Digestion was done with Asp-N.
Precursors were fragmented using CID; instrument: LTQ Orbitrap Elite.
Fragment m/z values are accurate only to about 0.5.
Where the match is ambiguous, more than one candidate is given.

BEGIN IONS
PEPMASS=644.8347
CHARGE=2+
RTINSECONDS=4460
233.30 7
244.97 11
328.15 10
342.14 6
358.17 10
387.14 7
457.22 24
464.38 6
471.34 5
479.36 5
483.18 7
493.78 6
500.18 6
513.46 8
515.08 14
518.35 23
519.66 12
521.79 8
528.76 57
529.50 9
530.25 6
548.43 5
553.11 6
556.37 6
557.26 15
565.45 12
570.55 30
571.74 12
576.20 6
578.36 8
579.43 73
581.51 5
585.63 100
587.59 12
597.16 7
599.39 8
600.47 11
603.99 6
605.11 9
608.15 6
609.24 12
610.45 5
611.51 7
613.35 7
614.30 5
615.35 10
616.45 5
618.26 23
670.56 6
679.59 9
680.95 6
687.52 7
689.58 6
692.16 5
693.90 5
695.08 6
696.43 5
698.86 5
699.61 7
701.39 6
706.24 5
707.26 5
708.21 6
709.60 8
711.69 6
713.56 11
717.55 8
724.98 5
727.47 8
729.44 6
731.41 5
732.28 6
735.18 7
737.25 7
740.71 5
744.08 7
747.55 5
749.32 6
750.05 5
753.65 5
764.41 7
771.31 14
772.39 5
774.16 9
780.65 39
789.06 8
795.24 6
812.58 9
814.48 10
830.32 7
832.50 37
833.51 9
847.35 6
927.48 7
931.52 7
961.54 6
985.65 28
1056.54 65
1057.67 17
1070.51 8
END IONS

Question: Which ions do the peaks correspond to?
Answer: 233.30 = y2 +IT; 832.50 = y8; 931.52 = y9 +V; 587.59 = y11++ +EI; 244.97 = b2 +DE; 358.17 = b3 +I; 457.22 = b4 +V; 985.65 = b9; 1056.54 = b10 +A; 528.76 = b10++; 585.63 = b11++ +I; 814.48 = y8-H2O; 578.36 = y11-H2O++; 833.51 = y8 isotope; 1057.67 = b10 isotope

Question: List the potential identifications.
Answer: DEIVDDKAVAIT [99%]